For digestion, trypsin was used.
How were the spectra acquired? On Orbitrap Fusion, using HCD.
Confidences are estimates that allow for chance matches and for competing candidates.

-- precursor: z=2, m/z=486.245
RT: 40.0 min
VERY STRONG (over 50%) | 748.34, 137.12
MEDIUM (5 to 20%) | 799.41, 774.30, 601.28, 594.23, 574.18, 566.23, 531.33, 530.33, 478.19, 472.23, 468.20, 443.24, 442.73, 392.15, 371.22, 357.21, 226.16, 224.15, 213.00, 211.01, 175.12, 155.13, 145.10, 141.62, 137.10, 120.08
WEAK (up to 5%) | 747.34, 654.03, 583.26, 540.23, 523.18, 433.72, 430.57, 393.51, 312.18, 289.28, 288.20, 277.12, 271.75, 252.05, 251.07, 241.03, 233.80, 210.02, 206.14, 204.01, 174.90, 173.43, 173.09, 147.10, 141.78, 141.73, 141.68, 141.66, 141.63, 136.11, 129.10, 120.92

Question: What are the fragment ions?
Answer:
| m/z | ion |
|---|---|
| 120.08 | Imm-F |
| 137.12 | y1-H2O |
| 155.13 | y1 |
| 206.14 | b2-H2O |
| 224.15 | b2 |
| 226.16 | y2 |
| 357.21 | y3 |
| 371.22 | b3 |
| 392.15 | int(FED) |
| 442.73 | y7²⁺ |
| 472.23 | y4 |
| 523.18 | int(FEDM) |
| 583.26 | y5-H2O |
| 601.28 | y5 |
| 748.34 | y6 |

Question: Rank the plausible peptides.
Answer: SK(+8.01)FEDMAK(+8.01)
How sure: 99%
Next best: nothing close

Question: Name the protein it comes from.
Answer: High mobility group protein B2 (HMGB2, P26583), residues 58 to 65.

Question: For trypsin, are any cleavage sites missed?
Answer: No site was missed.